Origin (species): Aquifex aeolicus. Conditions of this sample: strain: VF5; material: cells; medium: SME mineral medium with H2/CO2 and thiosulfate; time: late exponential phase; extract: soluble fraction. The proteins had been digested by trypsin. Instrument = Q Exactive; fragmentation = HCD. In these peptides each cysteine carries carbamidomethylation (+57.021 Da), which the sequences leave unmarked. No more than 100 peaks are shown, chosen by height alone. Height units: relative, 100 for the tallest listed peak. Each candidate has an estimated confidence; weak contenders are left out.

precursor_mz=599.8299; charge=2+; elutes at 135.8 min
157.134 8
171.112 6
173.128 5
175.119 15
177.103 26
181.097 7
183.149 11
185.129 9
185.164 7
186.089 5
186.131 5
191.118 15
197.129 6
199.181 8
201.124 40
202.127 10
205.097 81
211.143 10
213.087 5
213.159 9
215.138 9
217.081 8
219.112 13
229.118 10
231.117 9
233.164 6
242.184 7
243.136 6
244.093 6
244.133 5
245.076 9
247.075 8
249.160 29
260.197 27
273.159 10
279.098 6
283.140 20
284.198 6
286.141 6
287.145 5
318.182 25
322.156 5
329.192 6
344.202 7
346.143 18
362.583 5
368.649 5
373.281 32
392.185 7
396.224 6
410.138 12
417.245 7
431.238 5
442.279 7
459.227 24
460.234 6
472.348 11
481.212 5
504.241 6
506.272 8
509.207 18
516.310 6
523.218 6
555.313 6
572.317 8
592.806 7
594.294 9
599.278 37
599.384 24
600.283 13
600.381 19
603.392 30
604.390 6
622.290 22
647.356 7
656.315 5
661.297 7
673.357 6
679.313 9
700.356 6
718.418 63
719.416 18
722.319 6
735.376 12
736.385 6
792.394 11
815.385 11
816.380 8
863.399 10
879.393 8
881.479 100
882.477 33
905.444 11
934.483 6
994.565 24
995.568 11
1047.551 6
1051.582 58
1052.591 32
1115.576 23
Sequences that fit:
* FGLYDMVLIK, very high, 99%
Precursor mass error: -1.3 ppm | Explained intensity: 51% | Backbone bonds with an ion: 8 of 9 | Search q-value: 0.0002 | Organism: Aquifex aeolicus | Observed mass: 1197.645 Da
Identified fragments:
260.197,y2
373.281,y3
472.348,y4
603.392,y5
718.418,y6
881.479,y7
994.565,y8
1051.582,y9
205.097,b2
318.182,b3
177.103,a2
171.112,internal GL
185.164,internal VL-CO
213.159,internal VL
231.117,internal MV
247.075,internal DM
279.098,internal YD
344.202,internal MVL
346.143,internal DMV
392.185,internal LYD
410.138,internal YDM
459.227,internal DMVL
509.207,internal YDMV
523.218,internal LYDM
460.234,internal DMVL+i
604.390,y5+i
719.416,y6+i
882.477,y7+i
995.568,y8+i
1052.591,y9+i
Probably mixed in: AFAPGQIPLEEMVELR, charge 3, m/z 600.65; its peaks: y1 175.119, b2 219.112, y3 417.245, y4 516.310, y5 647.356, y7 905.444, y9 1115.576